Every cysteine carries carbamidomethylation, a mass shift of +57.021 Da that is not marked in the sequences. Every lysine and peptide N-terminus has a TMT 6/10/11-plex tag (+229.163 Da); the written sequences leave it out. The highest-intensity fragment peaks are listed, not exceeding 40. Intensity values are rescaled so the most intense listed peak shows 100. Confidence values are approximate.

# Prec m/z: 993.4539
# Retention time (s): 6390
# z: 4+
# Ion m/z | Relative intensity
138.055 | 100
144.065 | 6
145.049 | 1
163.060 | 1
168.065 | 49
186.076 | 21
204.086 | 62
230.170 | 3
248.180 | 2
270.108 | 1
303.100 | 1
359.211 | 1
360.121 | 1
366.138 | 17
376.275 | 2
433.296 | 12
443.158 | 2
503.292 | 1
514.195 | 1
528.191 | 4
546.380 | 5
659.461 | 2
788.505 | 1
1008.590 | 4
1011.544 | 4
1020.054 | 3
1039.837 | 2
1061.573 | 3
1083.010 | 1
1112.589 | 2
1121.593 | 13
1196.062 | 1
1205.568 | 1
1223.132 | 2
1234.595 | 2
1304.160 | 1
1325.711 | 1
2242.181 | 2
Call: EAGNITTDGYEILGK with an N-glycan of about 1931 Da, composition not settled, taking the precursor as the M+1 isotope peak (confidence 0.90)
Precursor neutral mass: 3969.786 Da
Fragment annotation: ox HexNAc fragment at 138.055; ox HexNAc fragment at 144.065; ox HexNAc-2H2O at 168.065; ox HexNAc-H2O at 186.076; ox HexNAc at 204.086; whole tag at 230.170; b1 at 359.211; ox HexHexNAc at 366.138; y1 at 376.275; y2 at 433.296; ox Hex2HexNAc at 528.191; y3 at 546.380; y4 at 659.461; y5 at 788.505; y7 at 1008.590; Y0 2+ at 1020.054; Y1 2+ at 1121.593; Y2 2+ at 1223.132; Y3 2+ at 1304.160; y10 at 1325.711; Y1 at 2242.181

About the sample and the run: In terms of species, the sample is from Mus musculus. Experimental condition: material: primary lung fibroblasts; tmt channels: control, hypoosmotic, hyperosmotic, low temperature, high temperature (duplicates) mixed in one run. Protein digestion was performed with trypsin. Fragment spectra were generated by HCD and measured on Q Exactive.